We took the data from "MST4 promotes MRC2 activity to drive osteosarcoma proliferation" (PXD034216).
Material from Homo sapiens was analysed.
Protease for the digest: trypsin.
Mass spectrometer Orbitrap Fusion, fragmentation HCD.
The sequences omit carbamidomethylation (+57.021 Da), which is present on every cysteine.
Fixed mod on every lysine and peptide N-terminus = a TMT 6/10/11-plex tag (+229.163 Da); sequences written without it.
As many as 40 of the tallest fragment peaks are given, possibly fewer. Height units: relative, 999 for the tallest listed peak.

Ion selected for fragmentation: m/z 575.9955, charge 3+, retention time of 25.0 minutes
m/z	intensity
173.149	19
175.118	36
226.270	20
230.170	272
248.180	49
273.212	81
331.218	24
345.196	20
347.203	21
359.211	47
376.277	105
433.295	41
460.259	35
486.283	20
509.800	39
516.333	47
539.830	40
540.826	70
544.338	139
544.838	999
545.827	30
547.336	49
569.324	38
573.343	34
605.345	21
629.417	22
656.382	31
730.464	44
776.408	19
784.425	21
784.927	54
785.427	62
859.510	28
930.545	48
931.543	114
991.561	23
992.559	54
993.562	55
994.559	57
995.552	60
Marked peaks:
mz,ion
376.277,y1
605.345,y3
345.196,b1
230.170,whole tag
Putative peptide: DKGQSFNDK - 90%
Modifications: only the fixed ones; Precursor mass error: -1.1 ppm; Share of listed intensity explained: 14%; Cleavages seen: 3 of 8; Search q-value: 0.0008; Protein: Isoform 2 of Disks large homolog 1 (DLG1, Q12959-2); Residues: 666-674; Organism: Homo sapiens; Stretches of unproven order: K2-F6, N7-D8